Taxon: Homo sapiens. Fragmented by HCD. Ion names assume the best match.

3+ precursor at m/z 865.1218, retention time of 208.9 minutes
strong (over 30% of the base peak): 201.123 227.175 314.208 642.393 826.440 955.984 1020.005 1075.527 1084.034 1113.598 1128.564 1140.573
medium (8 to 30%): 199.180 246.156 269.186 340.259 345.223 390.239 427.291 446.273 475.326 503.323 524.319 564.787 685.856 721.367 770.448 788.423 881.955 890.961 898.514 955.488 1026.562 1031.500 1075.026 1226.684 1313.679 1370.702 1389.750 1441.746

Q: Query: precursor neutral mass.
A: Result 2592.344 Da; calc: (m/z − 1.00728) × 3.

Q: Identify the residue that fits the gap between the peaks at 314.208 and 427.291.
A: Peak-to-peak difference 113.083; matches leucine or isoleucine (L/I), residue mass 113.084.

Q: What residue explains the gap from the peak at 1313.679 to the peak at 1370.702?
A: Gap of 57.023 observed, consistent with residue mass 57.021 for glycine (G).

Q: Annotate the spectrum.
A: y3 = 345.223; y8 = 788.423; y12 = 1128.564; y12++ = 564.787; y14 = 1313.679; y15 = 1370.702; y15++ = 685.856; y16 = 1441.746; y16++ = 721.367; y18++ = 826.440; y19++ = 890.961; y20++ = 955.488; y21++ = 1020.005; y22++ = 1084.034; y23++ = 1140.573; b2 = 201.123; b3 = 314.208; b4 = 427.291; y19-H2O++ = 881.955; y22-H2O++ = 1075.026; y22-NH3++ = 1075.527; int(LL-CO) = 199.180; int(LL) = 227.175; int(LLL) = 340.259; int(PLAGGK) = 524.319; y20++ 13C = 955.984

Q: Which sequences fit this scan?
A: SLLLQEEEPLAGGKPGADGGSLEAVR, confident

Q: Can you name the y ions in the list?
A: y3, y8, y12, y14, y15, y16, y18, y19, y20, y21, y22 and y23.